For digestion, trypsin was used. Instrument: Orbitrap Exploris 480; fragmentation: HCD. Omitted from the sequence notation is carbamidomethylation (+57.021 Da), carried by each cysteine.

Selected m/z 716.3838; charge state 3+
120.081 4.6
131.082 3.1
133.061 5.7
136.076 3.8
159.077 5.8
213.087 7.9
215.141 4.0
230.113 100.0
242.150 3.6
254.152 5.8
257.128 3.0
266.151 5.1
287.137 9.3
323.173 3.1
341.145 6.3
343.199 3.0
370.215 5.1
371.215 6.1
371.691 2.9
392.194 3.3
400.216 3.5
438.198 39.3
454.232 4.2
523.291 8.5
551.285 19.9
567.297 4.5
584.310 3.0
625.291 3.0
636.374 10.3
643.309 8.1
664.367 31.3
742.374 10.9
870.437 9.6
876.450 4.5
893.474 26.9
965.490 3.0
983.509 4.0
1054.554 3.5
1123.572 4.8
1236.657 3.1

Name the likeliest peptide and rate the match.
{"SAQLGDAVQLASLPPAGDILPN": 0.99}

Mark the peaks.
131.082 = a2 | 133.061 = y1 | 159.077 = b2 | 213.087 = y2-NH3 | 230.113 = y2 | 242.150 = internal QL | 266.151 = internal PPA | 287.137 = b3 | 323.173 = internal PPAG | 341.145 = internal PAGD | 343.199 = y3 | 400.216 = b4 | 438.198 = internal PPAGD | 454.232 = internal PAGDI | 551.285 = internal PPAGDI | 625.291 = b7-H2O | 643.309 = b7 | 742.374 = b8 | 870.437 = b9 | 876.450 = y9-NH3 | 893.474 = y9 | 965.490 = b10-H2O | 983.509 = b10 | 1054.554 = b11 | 1123.572 = b12-H2O | 1236.657 = b13-H2O